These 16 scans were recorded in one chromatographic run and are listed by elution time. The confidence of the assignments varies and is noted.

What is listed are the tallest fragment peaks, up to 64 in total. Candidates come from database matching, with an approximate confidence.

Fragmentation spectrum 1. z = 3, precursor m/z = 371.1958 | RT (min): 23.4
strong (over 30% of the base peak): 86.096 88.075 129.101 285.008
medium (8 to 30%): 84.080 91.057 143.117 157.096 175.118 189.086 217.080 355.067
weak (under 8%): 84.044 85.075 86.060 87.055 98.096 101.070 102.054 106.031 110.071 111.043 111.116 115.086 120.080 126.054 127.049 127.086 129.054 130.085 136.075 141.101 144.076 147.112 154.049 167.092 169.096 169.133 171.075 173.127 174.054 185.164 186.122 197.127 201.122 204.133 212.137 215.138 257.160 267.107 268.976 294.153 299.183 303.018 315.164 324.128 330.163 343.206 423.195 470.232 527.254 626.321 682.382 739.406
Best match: GVSEIVH(cam)EGK [leaning]
Marked peaks: 129.10 (a(2)); 86.10 (imm L/I); 84.08 (imm K-NH3); 157.10 (b(2)); 167.09 (y(3)^2+); 110.07 (imm H); 147.11 (y(1)); 130.09 (y(1)-NH3); 527.25 (y(4)); 626.32 (y(5)); 204.13 (y(2)); 84.04 (imm E-H2O); 186.12 (y(2)-H2O); 739.41 (y(6)); 102.05 (imm E); 315.16 (y(3)-H2O); 330.16 (int. SEI); 423.20 (int. VH(cam)E)

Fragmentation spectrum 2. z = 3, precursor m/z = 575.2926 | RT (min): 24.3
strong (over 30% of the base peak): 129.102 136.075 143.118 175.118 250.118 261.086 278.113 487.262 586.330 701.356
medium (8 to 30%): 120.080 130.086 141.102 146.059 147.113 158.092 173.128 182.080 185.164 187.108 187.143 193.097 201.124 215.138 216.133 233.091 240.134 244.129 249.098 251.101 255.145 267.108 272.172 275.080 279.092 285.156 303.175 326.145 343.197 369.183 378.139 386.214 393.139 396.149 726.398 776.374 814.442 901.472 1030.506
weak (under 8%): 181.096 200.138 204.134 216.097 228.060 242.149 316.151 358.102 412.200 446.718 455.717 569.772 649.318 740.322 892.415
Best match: (cam)-IKEHEESLDVTNPR [tentative]; alternatively IKEH(cam)EESLDVTNPR [doubtful]
Marked peaks (first sequence): 143.12 (a(1)); 701.36 (y(6)); 586.33 (y(5)); 487.26 (y(4)); 175.12 (y(1)); 255.15 (y(2)-NH3); 272.17 (y(2)); 267.11 (int. EH); 901.47 (y(8)); 249.10 (int. EH-H2O); 285.16 (y(5)-NH3^2+); 814.44 (y(7)); 386.21 (y(3)); 141.10 (b(2)-H2O^2+); 396.15 (int. EHE); 158.09 (y(1)-NH3); 173.13 (int. SL-CO); 1030.51 (y(9)); 201.12 (int. SL); 378.14 (int. EHE-H2O); 369.18 (y(3)-NH3); 412.20 (b(6)^2+); 455.72 (b(7)^2+); 216.10 (int. TN); 316.15 (int. SLD); 569.77 (b(9)^2+); 892.42 (b(7)-H2O)

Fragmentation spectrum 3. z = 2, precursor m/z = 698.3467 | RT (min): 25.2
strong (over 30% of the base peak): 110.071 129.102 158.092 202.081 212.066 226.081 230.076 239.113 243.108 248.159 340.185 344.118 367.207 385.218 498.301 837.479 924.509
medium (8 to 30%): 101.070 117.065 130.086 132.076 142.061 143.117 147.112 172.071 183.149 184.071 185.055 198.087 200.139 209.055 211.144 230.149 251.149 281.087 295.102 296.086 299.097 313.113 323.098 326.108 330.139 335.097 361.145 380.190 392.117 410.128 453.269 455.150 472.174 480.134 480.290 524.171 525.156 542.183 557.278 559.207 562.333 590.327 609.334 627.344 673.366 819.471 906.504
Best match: (cam)-GDNQSPIELHTK [leaning]
Marked peaks: 230.08 (b(2)); 837.48 (y(7)); 385.22 (y(3)); 367.21 (y(3)-H2O); 110.07 (imm H); 129.10 (y(1)-H2O); 202.08 (a(2)); 924.51 (y(8)); 344.12 (b(3)); 248.16 (y(2)); 239.11 (int. HT); 498.30 (y(4)); 243.11 (int. NQ); 340.19 (int. PIE); 212.07 (b(2)-H2O); 251.15 (int. LH); 147.11 (y(1)); 819.47 (y(7)-H2O); 590.33 (int. PIELH); 130.09 (y(1)-NH3); 627.34 (y(5)); 183.15 (int. PI-CO); 472.17 (b(4)); 326.11 (b(3)-H2O); 480.29 (y(4)-H2O); 453.27 (int. PIEL); 609.33 (y(5)-H2O); 211.14 (int. PI); 559.21 (b(5)); 906.50 (y(8)-H2O); 330.14 (int. NQS); 380.19 (int. ELH); 542.18 (b(5)-NH3); 101.07 (imm Q); 455.15 (b(4)-NH3); 230.15 (y(2)-H2O)

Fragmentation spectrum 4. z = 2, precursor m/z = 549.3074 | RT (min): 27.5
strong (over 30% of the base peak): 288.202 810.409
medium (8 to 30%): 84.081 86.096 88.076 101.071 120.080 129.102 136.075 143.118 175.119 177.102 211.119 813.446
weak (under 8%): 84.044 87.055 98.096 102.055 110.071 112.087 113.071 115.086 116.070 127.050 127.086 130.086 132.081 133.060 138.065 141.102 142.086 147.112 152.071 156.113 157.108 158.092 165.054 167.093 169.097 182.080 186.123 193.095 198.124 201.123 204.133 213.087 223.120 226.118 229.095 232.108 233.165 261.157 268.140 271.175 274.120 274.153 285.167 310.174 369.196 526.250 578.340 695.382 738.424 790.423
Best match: (cam)-ARPALEDLR [tentative]
Marked peaks: 288.20 (y(2)); 810.41 (b(7)); 175.12 (y(1)); 86.10 (imm L/I); 101.07 (a(1)); 813.45 (y(7)); 271.18 (y(2)-NH3); 158.09 (y(1)-NH3); 84.04 (imm E-H2O); 141.10 (int. PA-CO); 526.25 (int. PALED); 169.10 (int. PA); 285.17 (b(2)); 112.09 (imm R-NH3); 695.38 (b(6)); 268.14 (b(2)-NH3); 157.11 (y(1)-H2O); 102.06 (imm E)

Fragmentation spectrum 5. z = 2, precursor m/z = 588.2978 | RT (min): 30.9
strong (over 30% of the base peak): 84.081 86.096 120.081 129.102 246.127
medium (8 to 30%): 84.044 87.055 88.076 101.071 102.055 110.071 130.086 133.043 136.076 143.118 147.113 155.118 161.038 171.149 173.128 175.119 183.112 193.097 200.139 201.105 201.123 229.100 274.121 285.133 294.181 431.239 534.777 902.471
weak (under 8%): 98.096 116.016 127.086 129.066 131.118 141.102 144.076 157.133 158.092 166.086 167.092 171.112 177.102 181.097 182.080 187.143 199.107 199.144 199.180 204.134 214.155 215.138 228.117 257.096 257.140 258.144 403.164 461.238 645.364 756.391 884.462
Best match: C(cam)IEQTLHFK [fairly confident]
Marked peaks: 246.13 (a(2)); 86.10 (imm L/I); 129.10 (y(1)-H2O); 84.08 (imm K-NH3); 120.08 (imm F); 110.07 (imm H); 133.04 (a(1)); 147.11 (y(1)); 84.04 (imm E-H2O); 274.12 (b(2)); 101.07 (imm Q); 130.09 (y(1)-NH3); 431.24 (y(3)); 294.18 (y(2)); 902.47 (y(7)); 102.06 (imm E); 645.36 (y(5)); 884.46 (y(7)-H2O); 403.16 (b(3))

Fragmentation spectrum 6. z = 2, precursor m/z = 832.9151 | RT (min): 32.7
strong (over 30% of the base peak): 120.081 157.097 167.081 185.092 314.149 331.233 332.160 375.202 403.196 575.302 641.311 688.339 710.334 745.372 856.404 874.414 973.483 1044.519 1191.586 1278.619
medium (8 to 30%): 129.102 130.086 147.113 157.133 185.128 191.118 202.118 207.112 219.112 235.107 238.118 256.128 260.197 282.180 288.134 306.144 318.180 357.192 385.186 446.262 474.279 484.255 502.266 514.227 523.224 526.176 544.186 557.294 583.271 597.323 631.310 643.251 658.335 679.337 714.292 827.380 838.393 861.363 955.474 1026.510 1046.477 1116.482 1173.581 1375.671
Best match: IAPSFAVESM(cam)EDALK [doubtful]; alternatively (cam)-IAPSFAVESMEDALK [doubtful]; alternatively IAPSFAVE(cam)SMEDALK [doubtful]
Marked peaks (first sequence): 120.08 (imm F); 575.30 (y(5)); 331.23 (y(3)); 157.13 (a(2)); 147.11 (y(1)); 185.13 (b(2)); 129.10 (y(1)-H2O); 130.09 (y(1)-NH3); 446.26 (y(4)); 557.29 (y(5)-H2O); 260.20 (y(2)); 282.18 (b(3))

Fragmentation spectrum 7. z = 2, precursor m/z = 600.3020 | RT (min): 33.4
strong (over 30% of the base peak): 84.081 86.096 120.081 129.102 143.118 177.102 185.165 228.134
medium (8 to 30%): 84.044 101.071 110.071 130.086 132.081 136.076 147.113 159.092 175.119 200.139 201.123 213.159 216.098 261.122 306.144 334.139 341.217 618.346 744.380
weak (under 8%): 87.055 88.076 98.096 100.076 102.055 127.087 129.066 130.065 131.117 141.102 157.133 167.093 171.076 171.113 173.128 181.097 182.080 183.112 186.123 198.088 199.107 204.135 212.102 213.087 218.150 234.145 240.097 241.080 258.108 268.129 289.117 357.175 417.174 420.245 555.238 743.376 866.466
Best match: (cam)-FETFPTSVSK [leaning]
Marked peaks: 177.10 (a(1)); 120.08 (imm F); 129.10 (y(1)-H2O); 84.08 (imm K-NH3); 84.04 (imm E-H2O); 306.14 (a(2)); 147.11 (y(1)); 618.35 (y(6)); 130.09 (y(1)-NH3); 334.14 (b(2)); 102.06 (imm E); 234.15 (y(2)); 417.17 (b(3)-H2O); 866.47 (y(8)); 420.25 (y(4))

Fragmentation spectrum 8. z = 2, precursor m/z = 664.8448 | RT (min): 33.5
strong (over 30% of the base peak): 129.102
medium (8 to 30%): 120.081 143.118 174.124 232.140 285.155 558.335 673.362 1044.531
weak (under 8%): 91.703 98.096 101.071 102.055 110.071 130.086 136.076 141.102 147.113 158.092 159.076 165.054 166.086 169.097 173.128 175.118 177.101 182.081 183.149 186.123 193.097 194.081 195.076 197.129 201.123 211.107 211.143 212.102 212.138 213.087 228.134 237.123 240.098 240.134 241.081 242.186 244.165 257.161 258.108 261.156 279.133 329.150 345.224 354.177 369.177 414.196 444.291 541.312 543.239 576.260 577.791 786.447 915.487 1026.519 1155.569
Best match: (cam)-VQEEIDNVIGR [leaning]
Marked peaks: 129.10 (a(1)); 558.34 (y(5)); 1044.53 (y(9)); 285.16 (b(2)); 232.14 (y(2)); 673.36 (y(6)); 915.49 (y(8)); 786.45 (y(7)); 345.22 (y(3)); 175.12 (y(1)); 240.10 (int. QE-H2O); 101.07 (imm Q); 1155.57 (y(10)-NH3); 414.20 (b(3)); 1026.52 (y(9)-H2O); 158.09 (y(1)-NH3); 102.06 (imm E); 577.79 (y(10)-H2O^2+); 258.11 (int. QE); 257.16 (a(2)); 543.24 (b(4)); 444.29 (y(4)); 541.31 (y(5)-NH3)

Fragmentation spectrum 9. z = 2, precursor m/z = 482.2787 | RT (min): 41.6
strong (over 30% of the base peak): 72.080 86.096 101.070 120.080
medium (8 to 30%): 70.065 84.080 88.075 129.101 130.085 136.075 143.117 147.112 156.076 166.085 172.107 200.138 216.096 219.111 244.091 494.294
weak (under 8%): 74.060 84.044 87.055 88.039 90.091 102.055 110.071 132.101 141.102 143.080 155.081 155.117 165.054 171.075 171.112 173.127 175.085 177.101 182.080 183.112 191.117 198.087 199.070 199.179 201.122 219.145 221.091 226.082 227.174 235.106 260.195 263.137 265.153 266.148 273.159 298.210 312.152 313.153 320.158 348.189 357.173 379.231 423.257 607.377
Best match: (cam)-ADLIAYLK [leaning]
Marked peaks: 101.07 (a(1)); 86.10 (imm L/I); 244.09 (b(2)); 136.08 (imm Y); 129.10 (y(1)-H2O); 216.10 (a(2)); 84.08 (imm K-NH3); 147.11 (y(1)); 130.09 (y(1)-NH3); 494.29 (y(4)); 260.20 (y(2)); 348.19 (int. IAY); 235.11 (int. AY); 199.18 (int. LI-CO); 423.26 (y(3)); 607.38 (y(5)); 357.17 (b(3)); 88.04 (imm D); 298.21 (int. LIA); 227.17 (int. LI); 226.08 (b(2)-H2O)

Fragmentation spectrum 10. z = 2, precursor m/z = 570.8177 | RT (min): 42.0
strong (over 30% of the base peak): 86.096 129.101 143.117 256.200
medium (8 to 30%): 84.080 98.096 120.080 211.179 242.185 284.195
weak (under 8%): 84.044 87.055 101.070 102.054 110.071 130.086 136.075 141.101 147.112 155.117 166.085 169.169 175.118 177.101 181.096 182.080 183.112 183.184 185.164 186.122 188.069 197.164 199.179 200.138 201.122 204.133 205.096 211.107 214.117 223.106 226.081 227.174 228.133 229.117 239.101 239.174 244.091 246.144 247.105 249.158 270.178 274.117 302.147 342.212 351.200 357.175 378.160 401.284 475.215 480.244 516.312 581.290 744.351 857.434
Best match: (cam)-LLIYTEFGK [leaning]
Marked peaks: 143.12 (a(1)); 86.10 (imm L/I); 256.20 (a(2)); 129.10 (y(1)-H2O); 84.08 (imm K-NH3); 120.08 (imm F); 284.20 (b(2)); 351.20 (y(3)); 136.08 (imm Y); 199.18 (int. LI-CO); 227.17 (int. LI); 857.43 (y(7)); 204.13 (y(2)); 744.35 (y(6)); 581.29 (y(5)); 147.11 (y(1)); 84.04 (imm E-H2O); 130.09 (y(1)-NH3); 205.10 (int. FG); 186.12 (y(2)-H2O); 102.05 (imm E); 480.24 (y(4)); 177.10 (int. FG-CO)

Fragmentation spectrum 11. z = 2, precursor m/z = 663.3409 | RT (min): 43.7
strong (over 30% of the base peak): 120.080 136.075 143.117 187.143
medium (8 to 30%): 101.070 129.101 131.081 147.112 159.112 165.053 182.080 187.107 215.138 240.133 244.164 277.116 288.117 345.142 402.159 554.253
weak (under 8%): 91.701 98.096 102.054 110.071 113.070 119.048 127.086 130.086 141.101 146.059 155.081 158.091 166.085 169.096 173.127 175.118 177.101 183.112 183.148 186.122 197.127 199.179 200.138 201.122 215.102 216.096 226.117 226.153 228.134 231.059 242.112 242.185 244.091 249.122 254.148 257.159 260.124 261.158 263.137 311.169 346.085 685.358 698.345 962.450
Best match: (cam)-TENLLGSYFPK [leaning]
Marked peaks: 136.08 (imm Y); 120.08 (imm F); 244.16 (y(2)); 129.10 (y(1)-H2O); 131.08 (a(1)); 147.11 (y(1)); 288.12 (b(2)); 402.16 (b(3)); 260.12 (a(2)); 226.15 (y(2)-H2O); 130.09 (y(1)-NH3); 698.35 (y(6)); 102.05 (imm E)

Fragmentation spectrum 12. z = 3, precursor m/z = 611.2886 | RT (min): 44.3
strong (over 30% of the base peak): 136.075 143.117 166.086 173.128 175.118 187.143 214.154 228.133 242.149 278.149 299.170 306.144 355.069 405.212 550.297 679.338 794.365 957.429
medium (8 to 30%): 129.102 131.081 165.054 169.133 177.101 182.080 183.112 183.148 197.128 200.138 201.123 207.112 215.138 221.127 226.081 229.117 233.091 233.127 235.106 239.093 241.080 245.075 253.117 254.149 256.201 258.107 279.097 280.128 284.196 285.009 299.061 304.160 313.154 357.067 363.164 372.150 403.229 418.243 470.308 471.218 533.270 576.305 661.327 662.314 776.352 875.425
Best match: (cam)-TFVQENVYDEFVER [leaning]
Marked peaks: 136.08 (imm Y); 306.14 (b(2)); 794.37 (y(6)); 278.15 (a(2)); 679.34 (y(5)); 175.12 (y(1)); 957.43 (y(7)); 550.30 (y(4)); 405.21 (b(3)); 662.31 (b(5)); 403.23 (y(3)); 533.27 (b(4)); 372.15 (int. QEN); 304.16 (y(2)); 661.33 (y(5)-H2O); 875.43 (b(7)); 471.22 (int. VQEN); 776.35 (b(6)); 131.08 (a(1))

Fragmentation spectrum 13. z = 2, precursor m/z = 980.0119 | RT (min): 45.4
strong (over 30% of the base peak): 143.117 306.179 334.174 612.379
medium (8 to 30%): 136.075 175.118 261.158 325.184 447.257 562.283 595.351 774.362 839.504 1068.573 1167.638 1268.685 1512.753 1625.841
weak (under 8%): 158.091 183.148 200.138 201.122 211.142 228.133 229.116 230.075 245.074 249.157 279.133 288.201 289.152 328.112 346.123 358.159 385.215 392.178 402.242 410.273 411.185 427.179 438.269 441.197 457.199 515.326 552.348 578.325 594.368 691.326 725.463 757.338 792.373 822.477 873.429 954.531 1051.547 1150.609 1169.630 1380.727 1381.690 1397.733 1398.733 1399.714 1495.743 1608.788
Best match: (cam)-LYIDETVNDNIPLNLR [leaning]
Marked peaks: 612.38 (y(5)); 306.18 (a(2)); 143.12 (a(1)); 334.17 (b(2)); 839.50 (y(7)); 1068.57 (y(9)); 595.35 (y(5)-NH3); 136.08 (imm Y); 175.12 (y(1)); 774.36 (b(6)-H2O); 1268.69 (y(11)); 1167.64 (y(10)); 447.26 (b(3)); 1512.75 (y(13)); 325.18 (int. NIP); 1625.84 (y(14)); 562.28 (b(4)); 954.53 (y(8)); 725.46 (y(6)); 1398.73 (y(12) isotope); 288.20 (y(2)); 402.24 (y(3)); 1397.73 (y(12)); 328.11 (int. DET-H2O); 1051.55 (y(9)-NH3); 385.22 (y(3)-NH3); 438.27 (int. NIPL); 691.33 (b(5)); 200.14 (int. NI-CO); 211.14 (int. IP); 229.12 (int. ID); 228.13 (int. NI); 873.43 (b(7)-H2O); 392.18 (int. YID); 822.48 (y(7)-NH3); 515.33 (y(4)); 245.07 (int. DE); 201.12 (int. TV); 183.15 (int. IP-CO); 346.12 (int. DET); 792.37 (b(6)); 358.16 (int. IDE); 1150.61 (y(10)-NH3); 158.09 (y(1)-NH3); 457.20 (int. NDNI); 230.08 (int. ND)

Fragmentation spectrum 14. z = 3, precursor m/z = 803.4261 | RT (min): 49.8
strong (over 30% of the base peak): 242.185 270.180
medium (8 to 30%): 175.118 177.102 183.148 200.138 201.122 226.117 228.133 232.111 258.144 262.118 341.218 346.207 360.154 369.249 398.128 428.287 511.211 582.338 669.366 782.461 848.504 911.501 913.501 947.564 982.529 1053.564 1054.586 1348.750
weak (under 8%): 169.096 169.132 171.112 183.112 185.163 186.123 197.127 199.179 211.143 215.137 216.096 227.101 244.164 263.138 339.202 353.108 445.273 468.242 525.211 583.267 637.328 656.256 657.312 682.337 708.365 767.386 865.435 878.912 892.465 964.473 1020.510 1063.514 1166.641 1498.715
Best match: (cam)-VLVIGLGNSGC(cam)DIAAELSHVAQK [leaning]
Marked peaks: 242.19 (a(2)); 270.18 (b(2)); 369.25 (b(3)); 1053.56 (y(10)); 982.53 (y(9)); 346.21 (y(3)); 669.37 (y(6)); 582.34 (y(5)); 341.22 (int. IGLG); 911.50 (y(8)); 782.46 (y(7)); 228.13 (int. GLG); 201.12 (int. LS); 258.14 (y(2)-NH3); 445.27 (y(4)); 1166.64 (y(11)); 1020.51 (y(20)^2+); 1498.72 (y(14)); 878.91 (y(17)^2+); 171.11 (int. IG); 183.11 (int. LS-H2O)

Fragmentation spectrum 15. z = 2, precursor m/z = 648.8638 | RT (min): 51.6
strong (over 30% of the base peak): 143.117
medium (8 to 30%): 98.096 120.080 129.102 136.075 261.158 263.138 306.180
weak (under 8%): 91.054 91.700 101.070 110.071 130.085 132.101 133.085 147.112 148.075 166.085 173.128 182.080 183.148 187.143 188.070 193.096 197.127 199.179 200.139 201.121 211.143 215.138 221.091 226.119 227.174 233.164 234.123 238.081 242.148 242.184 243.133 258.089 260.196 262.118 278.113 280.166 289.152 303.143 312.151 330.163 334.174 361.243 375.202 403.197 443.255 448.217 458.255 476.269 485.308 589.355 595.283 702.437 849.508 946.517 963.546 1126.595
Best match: (cam)-IYNFLLDTLK [leaning]
Marked peaks: 143.12 (a(1)); 306.18 (a(2)); 136.08 (imm Y); 120.08 (imm F); 261.16 (int. FL); 129.10 (y(1)-H2O); 147.11 (y(1)); 361.24 (y(3)); 963.55 (y(8)); 589.36 (y(5)); 334.17 (b(2)); 130.09 (y(1)-NH3); 375.20 (int. NFL); 476.27 (y(4)); 233.16 (int. FL-CO); 448.22 (b(3)); 849.51 (y(7)); 199.18 (int. LL-CO); 702.44 (y(6)); 242.18 (y(2)-H2O); 312.15 (int. LDT-H2O); 330.16 (int. LDT); 262.12 (int. NF); 187.14 (int. TL-CO); 595.28 (b(4)); 234.12 (int. NF-CO); 260.20 (y(2)); 215.14 (int. TL); 278.11 (int. YN); 197.13 (int. TL-H2O); 946.52 (y(8)-NH3); 227.17 (int. LL); 458.26 (y(4)-H2O)

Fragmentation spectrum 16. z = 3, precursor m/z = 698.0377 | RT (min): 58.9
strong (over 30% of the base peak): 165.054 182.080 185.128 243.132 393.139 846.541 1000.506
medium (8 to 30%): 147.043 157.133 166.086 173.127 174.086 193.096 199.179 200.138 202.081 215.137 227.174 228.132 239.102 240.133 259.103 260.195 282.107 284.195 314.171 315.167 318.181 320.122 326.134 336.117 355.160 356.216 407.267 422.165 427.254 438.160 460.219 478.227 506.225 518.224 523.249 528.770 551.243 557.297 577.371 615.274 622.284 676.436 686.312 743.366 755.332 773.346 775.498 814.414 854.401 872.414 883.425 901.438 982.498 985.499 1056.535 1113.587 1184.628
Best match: KPPTFGDASVIALELLNSGY [fairly confident]
Marked peaks: 182.08 (y(1)); 1000.51 (b(10)); 239.10 (y(2)); 901.44 (b(9)); 883.43 (b(9)-H2O); 615.27 (int. PPTFGD); 314.17 (int. ALE); 1184.63 (b(12)); 422.17 (y(4)-H2O); 326.13 (y(3)); 284.20 (int. VIA); 356.22 (int. LEL); 982.50 (b(10)-H2O); 315.17 (int. LNS); 427.25 (int. IALE); 259.10 (int. NSG); 1113.59 (b(11)); 814.41 (b(8)); 743.37 (b(7)); 320.12 (int. FGD); 518.22 (int. PTFGD); 557.30 (b(11)^2+)

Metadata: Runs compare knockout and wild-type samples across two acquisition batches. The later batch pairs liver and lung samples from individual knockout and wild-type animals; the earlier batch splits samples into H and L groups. Proteins were proteolysed with trypsin. Dissociation method: HCD.